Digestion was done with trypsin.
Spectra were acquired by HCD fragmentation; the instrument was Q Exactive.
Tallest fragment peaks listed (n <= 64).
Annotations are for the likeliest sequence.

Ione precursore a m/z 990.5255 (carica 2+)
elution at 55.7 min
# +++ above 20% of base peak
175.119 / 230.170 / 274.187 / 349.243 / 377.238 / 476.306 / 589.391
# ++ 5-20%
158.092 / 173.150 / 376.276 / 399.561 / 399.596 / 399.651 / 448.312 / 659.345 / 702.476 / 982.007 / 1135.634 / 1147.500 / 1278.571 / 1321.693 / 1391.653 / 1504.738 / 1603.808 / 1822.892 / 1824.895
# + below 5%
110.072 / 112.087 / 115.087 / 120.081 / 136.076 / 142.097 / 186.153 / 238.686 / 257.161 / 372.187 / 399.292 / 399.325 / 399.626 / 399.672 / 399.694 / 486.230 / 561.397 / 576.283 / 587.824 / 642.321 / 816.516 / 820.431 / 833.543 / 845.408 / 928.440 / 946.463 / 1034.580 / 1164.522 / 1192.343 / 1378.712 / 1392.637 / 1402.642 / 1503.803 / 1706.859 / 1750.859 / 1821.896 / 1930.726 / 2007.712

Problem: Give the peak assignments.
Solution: 175.12 y1; 274.19 y2; 659.35 y6; 845.41 y8; 946.46 y9; 1164.52 y10; 1278.57 y11; 1391.65 y12; 1504.74 y13; 1603.81 y14; 377.24 b1; 476.31 b2; 589.39 b3; 702.48 b4; 816.52 b5; 1034.58 b6; 1135.63 b7; 1321.69 b9; 1378.71 b10; 1706.86 b13; 158.09 y1-NH3; 257.16 y2-NH3; 372.19 y3-NH3; 486.23 y4-NH3; 642.32 y6-NH3; 928.44 y9-H2O; 1147.50 y10-NH3; 349.24 a1; 448.31 a2; 561.40 a3; 982.01 p-NH3^2; 112.09 Imm-R-NH3; 120.08 Imm-F; 230.17 tag ion

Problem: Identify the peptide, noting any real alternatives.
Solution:
- [TMT6plex]-FVLINW[Dioxidation]TGEGVNDVR (confidence 0.90)

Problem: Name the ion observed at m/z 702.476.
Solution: That's b4 at m/z 702.476, in other words the first 4 residues (FVLI), charge 1+.

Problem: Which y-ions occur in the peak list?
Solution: y1, y2, y6, y8, y9, y10, y11, y12, y13 and y14.

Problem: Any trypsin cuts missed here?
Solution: Missed cleavages: none.